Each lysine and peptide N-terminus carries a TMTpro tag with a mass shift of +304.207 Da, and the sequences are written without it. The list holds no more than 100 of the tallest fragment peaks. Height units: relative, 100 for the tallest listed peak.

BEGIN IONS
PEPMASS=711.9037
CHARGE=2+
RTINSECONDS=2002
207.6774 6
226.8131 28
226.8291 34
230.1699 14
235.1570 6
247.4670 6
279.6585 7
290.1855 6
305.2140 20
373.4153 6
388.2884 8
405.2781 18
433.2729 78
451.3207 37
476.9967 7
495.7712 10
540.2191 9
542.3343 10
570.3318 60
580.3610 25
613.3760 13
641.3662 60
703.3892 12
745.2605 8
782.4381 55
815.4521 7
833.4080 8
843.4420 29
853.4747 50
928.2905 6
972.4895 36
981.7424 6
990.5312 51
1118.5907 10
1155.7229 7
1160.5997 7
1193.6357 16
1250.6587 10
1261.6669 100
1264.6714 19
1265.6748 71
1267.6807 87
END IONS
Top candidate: QHAAMEK 0.95
Modified residues: only the fixed ones
Chemical formula: C49[13C]14H105N13[15N]4O17S
Explained intensity: 54%
Bond coverage: 5 of 6
Residues whose order the peaks leave open: A4-M5
Fragment annotation: y1 451.3207; y2 580.3610; y4 782.4381; y5 853.4747; y6 990.5312; y6^2 495.7712; b1 433.2729; b2 570.3318; b3 641.3662; b5 843.4420; b6 972.4895; a1 405.2781; a2 542.3343; a3 613.3760; a5 815.4521; prec-17^2 703.3892; cleaved tag 305.2140

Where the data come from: Cleaved with trypsin. For these measurements the instrument was Orbitrap Fusion Lumos.